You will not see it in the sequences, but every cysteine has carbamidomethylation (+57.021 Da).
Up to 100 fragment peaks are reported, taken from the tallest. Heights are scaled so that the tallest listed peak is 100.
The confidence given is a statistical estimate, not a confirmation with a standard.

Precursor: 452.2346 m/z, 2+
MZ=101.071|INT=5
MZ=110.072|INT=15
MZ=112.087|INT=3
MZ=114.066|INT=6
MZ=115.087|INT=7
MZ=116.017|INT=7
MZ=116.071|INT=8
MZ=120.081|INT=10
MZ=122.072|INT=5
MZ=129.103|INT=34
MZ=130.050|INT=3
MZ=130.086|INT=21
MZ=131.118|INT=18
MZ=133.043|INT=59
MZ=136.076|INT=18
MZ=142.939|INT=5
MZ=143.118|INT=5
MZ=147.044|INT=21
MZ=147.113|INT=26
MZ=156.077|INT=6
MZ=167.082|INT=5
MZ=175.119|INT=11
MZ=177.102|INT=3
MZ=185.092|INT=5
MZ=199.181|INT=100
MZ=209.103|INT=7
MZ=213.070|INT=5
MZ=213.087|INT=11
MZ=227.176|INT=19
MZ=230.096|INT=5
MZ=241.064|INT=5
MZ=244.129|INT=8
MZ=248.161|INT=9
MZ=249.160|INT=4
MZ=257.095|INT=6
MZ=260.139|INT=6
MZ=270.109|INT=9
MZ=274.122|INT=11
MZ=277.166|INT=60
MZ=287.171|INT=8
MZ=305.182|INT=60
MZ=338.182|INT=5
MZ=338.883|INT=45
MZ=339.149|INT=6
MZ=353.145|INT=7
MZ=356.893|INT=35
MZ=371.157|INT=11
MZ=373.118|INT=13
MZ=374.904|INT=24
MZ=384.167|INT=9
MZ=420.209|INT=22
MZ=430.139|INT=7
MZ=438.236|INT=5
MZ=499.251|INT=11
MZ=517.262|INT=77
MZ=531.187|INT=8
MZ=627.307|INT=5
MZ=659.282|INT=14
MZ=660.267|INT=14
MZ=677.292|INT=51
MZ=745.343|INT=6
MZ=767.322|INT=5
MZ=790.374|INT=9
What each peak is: 147.113 (y1 +K) | 248.161 (y2 +T) | 305.182 (y3 +G) | 420.209 (y4 +D) | 517.262 (y5 +P) | 677.292 (y6 +C) | 339.149 (y6 2+) | 790.374 (y7 +L) | 227.176 (b2 +LL) | 129.103 (y1-H2O) | 130.086 (y1-NH3) | 287.171 (y3-H2O) | 499.251 (y5-H2O) | 659.282 (y6-H2O) | 660.267 (y6-NH3) | 199.181 (a2) | 185.092 (int PD-CO) | 213.087 (int PD) | 270.109 (int PDG) | 274.122 (int LC) | 371.157 (int PDGT) | 373.118 (int CPD) | 430.139 (int CPDG) | 133.043 (imm. C(cam))
Best match: LLCPDGTK - firm, 99%
Modifications: only the fixed ones
Error: +1.7 ppm
Share of listed intensity explained: 59%
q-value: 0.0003
Order not shown by the fragments: none

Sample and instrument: The sample is from Rattus norvegicus. The protease used was trypsin.